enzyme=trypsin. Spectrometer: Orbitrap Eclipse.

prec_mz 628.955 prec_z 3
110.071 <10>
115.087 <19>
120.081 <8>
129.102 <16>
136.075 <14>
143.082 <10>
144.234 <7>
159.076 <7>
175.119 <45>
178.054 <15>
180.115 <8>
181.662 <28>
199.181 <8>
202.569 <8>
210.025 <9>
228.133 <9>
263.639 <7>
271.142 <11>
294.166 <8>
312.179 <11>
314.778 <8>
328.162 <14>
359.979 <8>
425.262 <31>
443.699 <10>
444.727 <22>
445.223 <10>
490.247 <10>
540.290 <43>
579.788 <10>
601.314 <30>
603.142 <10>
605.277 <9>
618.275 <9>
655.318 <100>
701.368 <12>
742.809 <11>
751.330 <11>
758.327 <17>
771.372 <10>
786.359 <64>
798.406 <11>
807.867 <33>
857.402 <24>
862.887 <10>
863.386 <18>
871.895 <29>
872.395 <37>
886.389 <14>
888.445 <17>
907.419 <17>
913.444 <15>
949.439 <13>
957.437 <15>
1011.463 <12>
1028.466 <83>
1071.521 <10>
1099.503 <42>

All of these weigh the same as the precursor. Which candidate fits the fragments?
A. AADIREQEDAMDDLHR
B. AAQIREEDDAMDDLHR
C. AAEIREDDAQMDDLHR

B fits best. b and y ions with a match: 14 for A, 18 for B and 11 for C.

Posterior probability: 99%
What each peak is:
- 110.071: imm(H)
- 115.087: a2
- 143.082: b2
- 175.119: y1
- 271.142: b3
- 294.166: y2-H2O
- 312.179: y2
- 328.162: y5²⁺
- 425.262: y3
- 540.290: y4
- 605.277: y15³⁺
- 655.318: y5
- 742.809: y12-NH3²⁺
- 751.330: y12²⁺
- 786.359: y6
- 798.406: b7
- 807.867: y13²⁺
- 857.402: y7
- 862.887: y14-H2O²⁺
- 863.386: y14-NH3²⁺
- 871.895: y14²⁺
- 872.395: y14²⁺ isotope
- 907.419: y15²⁺
- 913.444: b8
- 1028.466: b9
- 1099.503: b10